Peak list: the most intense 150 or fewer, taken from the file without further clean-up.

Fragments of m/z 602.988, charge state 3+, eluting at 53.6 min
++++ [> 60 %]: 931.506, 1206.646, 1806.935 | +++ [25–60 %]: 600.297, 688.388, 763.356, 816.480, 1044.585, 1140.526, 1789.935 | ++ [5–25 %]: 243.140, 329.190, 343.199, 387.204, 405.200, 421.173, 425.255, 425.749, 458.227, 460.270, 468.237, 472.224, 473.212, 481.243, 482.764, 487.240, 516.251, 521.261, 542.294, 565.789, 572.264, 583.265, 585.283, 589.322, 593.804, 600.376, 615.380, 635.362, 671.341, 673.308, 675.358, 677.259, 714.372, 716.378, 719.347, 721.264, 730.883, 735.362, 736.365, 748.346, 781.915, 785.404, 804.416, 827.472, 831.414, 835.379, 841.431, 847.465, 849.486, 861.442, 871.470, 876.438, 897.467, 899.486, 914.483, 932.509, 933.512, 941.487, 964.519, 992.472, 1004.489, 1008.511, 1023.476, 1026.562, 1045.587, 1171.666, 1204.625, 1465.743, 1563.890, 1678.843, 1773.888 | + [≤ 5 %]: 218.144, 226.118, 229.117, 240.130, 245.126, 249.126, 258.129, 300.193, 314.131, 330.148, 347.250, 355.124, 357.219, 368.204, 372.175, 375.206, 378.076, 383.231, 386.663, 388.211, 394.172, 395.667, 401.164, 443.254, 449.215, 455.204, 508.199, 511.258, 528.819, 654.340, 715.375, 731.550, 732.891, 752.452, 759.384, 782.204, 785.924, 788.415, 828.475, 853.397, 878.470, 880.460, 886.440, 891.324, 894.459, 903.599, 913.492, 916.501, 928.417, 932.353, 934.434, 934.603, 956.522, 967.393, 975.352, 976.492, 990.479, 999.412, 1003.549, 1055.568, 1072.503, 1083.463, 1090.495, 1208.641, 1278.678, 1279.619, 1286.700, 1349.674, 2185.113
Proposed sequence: KDVDAAYLN[Deamidated]KVELEAK
Assignment confidence: confident, 99%
Elemental formula: C80H131N19O28; Theoretical neutral mass: 1805.9411 Da; Bonds covered: 12 of 15; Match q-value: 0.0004; From protein: Keratin, type II cytoskeletal 4 (KRT4, P19013); Organism: Homo sapiens; Observed mass: 1805.942 Da; Residues whose order the peaks leave open: D2-V3, E14-K16
Fragment annotation: b2-H2O at 226.118, b3 at 343.199, ELE internal at 372.175, DVDA internal at 401.164, DAAY internal at 421.173, y4-NH3 at 443.254, b4 at 458.227, y4 at 460.270, b9-H2O++ at 487.240, b5-H2O at 511.258, b6-NH3 at 583.265, y5 at 589.322, b6 at 600.297, y12++ at 675.358, y6 at 688.388, b13++ at 730.883, y13++ at 732.891, a7 at 735.362, a7 13C at 736.365, b7 at 763.356, y7 at 816.480, y15-NH3++ at 831.414, b8 at 876.438, y8-H2O at 913.492, y8-NH3 at 914.483, y8 at 931.506, y8 13C at 932.509, y8 13C2 at 933.512, y9-H2O at 1026.562, y9 at 1044.585, y9 13C at 1045.587, y11 at 1278.678, y15 at 1678.843, precursor at 1806.935

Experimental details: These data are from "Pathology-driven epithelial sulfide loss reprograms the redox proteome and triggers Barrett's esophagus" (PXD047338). The specimen is from Homo sapiens. Sample details: material: esophageal biopsy. The peptides come from proteins digested with trypsin. MS/MS acquired on timsTOF Pro 2.